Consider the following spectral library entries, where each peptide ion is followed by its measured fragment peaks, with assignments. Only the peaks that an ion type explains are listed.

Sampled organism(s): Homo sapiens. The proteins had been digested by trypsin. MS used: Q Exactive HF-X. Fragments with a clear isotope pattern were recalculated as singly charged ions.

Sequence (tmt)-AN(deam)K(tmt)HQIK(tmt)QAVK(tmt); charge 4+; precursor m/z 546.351
	110.071  268 <H immonium>
	230.171  1000 <intact tag>
	273.213  40 <a1>
	301.208  44 <b1>
	376.276  285 <y1>
	416.235  418 <b2>
	475.345  43 <y2>
	746.468  74 <b7-NH3²⁺>
	1038.606  46 <b5>
	1144.781  38 <y6>
	1151.692  45 <b6>
	1272.839  33 <y7>
	1409.894  65 <y8>
	1708.045  48 <b9>
	1767.160  392 <y9>
	1882.184  80 <y10>
	2182.382  923 <parent>
Confidence in the match: confident, 99%

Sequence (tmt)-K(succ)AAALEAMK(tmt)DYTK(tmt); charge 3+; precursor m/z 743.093
	102.055  39 <E immonium>
	136.076  146 <Y immonium>
	230.171  1000 <intact tag>
	376.277  233 <y1>
	430.288  77 <a1>
	458.282  140 <b1>
	477.325  88 <y2>
	501.325  39 <a2>
	529.320  94 <b2>
	600.358  130 <b3>
	640.388  214 <y3>
	671.394  148 <b4>
	736.934  36 <b9²⁺>
	755.416  104 <y4>
	756.485  25 <a5>
	784.479  82 <b5>
	913.521  69 <b6>
	1112.676  60 <y5>
	1243.715  63 <y6>
	1314.751  145 <y7>
	1443.792  30 <y8>
	1556.878  36 <y9>
	1587.886  213 <b10>
	1627.915  31 <y10>
	1698.956  31 <y11>
	1769.985  72 <y12>
Confidence in the match: fairly confident, 90%